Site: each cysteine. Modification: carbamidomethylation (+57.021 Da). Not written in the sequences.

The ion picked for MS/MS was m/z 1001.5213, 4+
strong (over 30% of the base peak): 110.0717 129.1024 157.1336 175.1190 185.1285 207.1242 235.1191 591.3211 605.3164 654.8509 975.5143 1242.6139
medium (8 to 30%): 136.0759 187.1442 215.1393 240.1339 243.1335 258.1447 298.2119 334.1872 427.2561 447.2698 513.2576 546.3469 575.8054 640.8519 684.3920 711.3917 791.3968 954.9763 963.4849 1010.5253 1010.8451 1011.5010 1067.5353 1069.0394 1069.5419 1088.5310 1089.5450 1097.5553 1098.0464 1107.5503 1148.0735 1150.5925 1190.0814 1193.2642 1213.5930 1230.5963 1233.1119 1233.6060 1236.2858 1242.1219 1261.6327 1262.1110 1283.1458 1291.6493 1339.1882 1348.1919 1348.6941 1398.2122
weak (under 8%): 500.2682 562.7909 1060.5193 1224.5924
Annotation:
* 175.1190 = y_1
* 157.1336 = a_2
* 605.3164 = b_10++
* 185.1285 = b_2
* 235.1191 = int(PH)
* 207.1242 = int(PH-CO)
* 975.5143 = b_8
* 654.8509 = b_11++
* 110.0717 = Imm-H
* 1242.6139 = y_21++ isotope
* 298.2119 = b_3
* 240.1339 = int(EK-H2O)
* 1348.6941 = y_23++ isotope
* 1233.6060 = y_21-NH3++
* 1242.1219 = y_21++
* 187.1442 = int(TL-CO)
* 575.8054 = y_8++
* 1291.6493 = y_22++
* 334.1872 = b_6-NH3++
* 1283.1458 = y_22-NH3++
* 1069.5419 = y_17++ isotope
* 1150.5925 = y_8
* 243.1335 = int(IE)
* 136.0759 = Imm-Y
* 684.3920 = b_6
* 711.3917 = b_12++
* 215.1393 = int(TL)
* 1348.1919 = y_23++
* 1233.1119 = y_21-H2O++
* 1069.0394 = y_17++
* 1011.5010 = y_16-H2O++
* 1339.1882 = y_23-H2O++
* 1148.0735 = y_19++
* 427.2561 = b_4
* 1097.5553 = y_18++
* 447.2698 = int(PHVI)
* 258.1447 = int(EK)
* 1190.0814 = y_20-NH3++
* 963.4849 = y_15++
* 954.9763 = y_15-NH3++
* 1088.5310 = y_18-H2O++
* 1060.5193 = y_17-NH3++
* 500.2682 = int(IEKE)
Candidates:
1) AIIEKEYQPHVIVSTTGPNPFTTLTDRELEEYRR (confidence 0.90)
Formula: C178H280N48O57
Calculated monoisotopic mass: 4002.0487 Da
Explained intensity: 79%
Cleavages seen: 15 of 33
Protein match: Alpha-adducin (ADD1, P35611)
Position in protein: 544-577
Protein's organism: Homo sapiens
Precursor neutral mass: 4002.056 Da
Stretches of unproven order: A1-I2, K5-E6, Y7-Q8, P9-H10, S14-T15, P18-N19, P20-D26, R27-R33

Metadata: The sample is from Homo sapiens. Experimental condition: material: peripheral blood mononuclear cells; treatment: inflammatory stimulation; extract: nuclear proteins; method: Q Exactive LC-MS/MS. Digestion was done with trypsin. Fragmented by HCD.